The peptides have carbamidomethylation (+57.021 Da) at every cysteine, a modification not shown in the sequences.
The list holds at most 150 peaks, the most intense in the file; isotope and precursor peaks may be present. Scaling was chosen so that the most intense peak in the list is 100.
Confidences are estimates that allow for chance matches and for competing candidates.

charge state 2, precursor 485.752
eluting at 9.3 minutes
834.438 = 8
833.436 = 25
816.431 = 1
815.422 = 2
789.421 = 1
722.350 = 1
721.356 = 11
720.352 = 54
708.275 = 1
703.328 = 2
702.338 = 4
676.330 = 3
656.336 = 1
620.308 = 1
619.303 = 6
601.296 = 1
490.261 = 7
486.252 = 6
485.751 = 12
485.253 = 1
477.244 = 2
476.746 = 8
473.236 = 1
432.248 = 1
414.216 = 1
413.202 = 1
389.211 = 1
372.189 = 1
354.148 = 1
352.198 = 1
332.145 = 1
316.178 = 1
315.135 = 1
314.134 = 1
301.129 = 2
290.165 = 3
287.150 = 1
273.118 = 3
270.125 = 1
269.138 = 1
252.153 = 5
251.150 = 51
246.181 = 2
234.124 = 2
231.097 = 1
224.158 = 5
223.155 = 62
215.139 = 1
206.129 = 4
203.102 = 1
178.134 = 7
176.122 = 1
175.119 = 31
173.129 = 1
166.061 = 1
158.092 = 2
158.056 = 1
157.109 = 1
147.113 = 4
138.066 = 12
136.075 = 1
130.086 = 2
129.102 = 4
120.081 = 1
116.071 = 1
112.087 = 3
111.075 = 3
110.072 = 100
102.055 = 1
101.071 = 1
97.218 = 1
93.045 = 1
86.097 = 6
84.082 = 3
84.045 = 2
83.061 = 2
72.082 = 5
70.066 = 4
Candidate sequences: {"HLTETVDR": "99%"}
Modified residues: none
Theoretical neutral mass: 969.4880 Da
Matched intensity: 86%
Bond coverage: 6 of 7
Protein match: Chaperone protein DnaK (dnaK, P95334)
Observed mass: 969.489 Da
Residues the ladder does not order: V6-D7
Fragment annotation:
* 72.08 = V immonium
* 84.05 = E-H2O immonium
* 86.10 = L/I immonium
* 102.06 = E immonium
* 110.07 = H immonium
* 111.08 = H immonium isotope
* 112.09 = R-NH3 immonium
* 157.11 = y1-H2O
* 158.09 = y1-NH3
* 175.12 = y1
* 176.12 = y1 isotope
* 203.10 = internal-TE-CO
* 215.14 = internal-LT
* 223.16 = a2
* 224.16 = a2 isotope
* 231.10 = internal-TE
* 251.15 = b2
* 252.15 = b2 isotope
* 273.12 = y2-NH3
* 314.13 = internal-TET-H2O
* 332.15 = internal-TET
* 352.20 = b3
* 372.19 = y3-NH3
* 389.21 = y3
* 473.24 = y4-NH3
* 476.75 = prec-H2O++
* 477.24 = prec-H2O++ isotope
* 485.75 = prec++
* 486.25 = prec++ isotope
* 490.26 = y4
* 601.30 = y5-H2O
* 619.30 = y5
* 620.31 = y5 isotope
* 702.34 = y6-H2O
* 703.33 = y6-NH3
* 720.35 = y6
* 721.36 = y6 isotope
* 815.42 = y7-H2O
* 816.43 = y7-H2O isotope
* 833.44 = y7
* 834.44 = y7 isotope

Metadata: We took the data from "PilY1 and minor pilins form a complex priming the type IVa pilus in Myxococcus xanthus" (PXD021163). The sample analysed here came from Myxococcus xanthus DK 1622. Conditions of this sample: strain: DK1622 derivative. Proteins were proteolysed with trypsin. MS used: Q Exactive.